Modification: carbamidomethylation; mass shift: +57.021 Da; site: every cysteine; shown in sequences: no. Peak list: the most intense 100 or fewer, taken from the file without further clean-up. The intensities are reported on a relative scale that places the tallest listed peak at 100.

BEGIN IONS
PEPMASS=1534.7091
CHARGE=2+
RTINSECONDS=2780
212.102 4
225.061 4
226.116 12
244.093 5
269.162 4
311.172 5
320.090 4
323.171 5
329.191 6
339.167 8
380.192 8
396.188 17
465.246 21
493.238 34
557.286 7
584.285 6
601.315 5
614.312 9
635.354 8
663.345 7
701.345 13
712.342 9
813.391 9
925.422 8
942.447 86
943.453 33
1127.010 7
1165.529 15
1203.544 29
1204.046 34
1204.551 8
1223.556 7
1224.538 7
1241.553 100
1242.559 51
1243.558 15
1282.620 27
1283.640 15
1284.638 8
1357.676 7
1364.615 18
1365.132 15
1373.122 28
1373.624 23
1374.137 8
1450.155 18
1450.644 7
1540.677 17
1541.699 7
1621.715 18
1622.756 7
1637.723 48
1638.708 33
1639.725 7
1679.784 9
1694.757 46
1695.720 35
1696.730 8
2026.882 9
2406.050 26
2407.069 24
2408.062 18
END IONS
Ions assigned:
1241.553: y13
942.447: y10
1242.559: y13 M+1
1637.723: y17
1694.757: y18
1204.046: y25++ M+1
493.238: internal P[Oxidation]GPPGA
943.453: y10 M+1
1203.544: y25++
2406.050: y25
2407.069: y25 M+1
2408.062: y25 M+2
1364.615: y29++
396.188: internal QGPP[Oxidation]
1540.677: y16
1243.558: y13 M+2
701.345: y7
2026.882: y21
614.312: y6
1204.551: y25++ M+2
635.354: a8
925.422: y10-NH3
380.192: internal PGPQ
1223.556: y13-H2O
557.286: y5
1357.676: b15-NH3
1224.538: y13-NH3
663.345: b8
329.191: y3
584.285: internal PGPQGF
323.171: b4-H2O
Potential peptides: {"GLP[Oxidation]GPPGAPGPQGFQGPP[Oxidation]GEP[Oxidation]GEP[Oxidation]GASGPMGPR": "very low, 35%"}

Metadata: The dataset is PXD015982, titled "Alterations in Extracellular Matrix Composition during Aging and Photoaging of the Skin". Species of origin: Homo sapiens. The sample: material: skin, forearm (sun-exposed). Digestion of the proteins employed trypsin. What were the spectra measured on? LTQ Orbitrap Velos.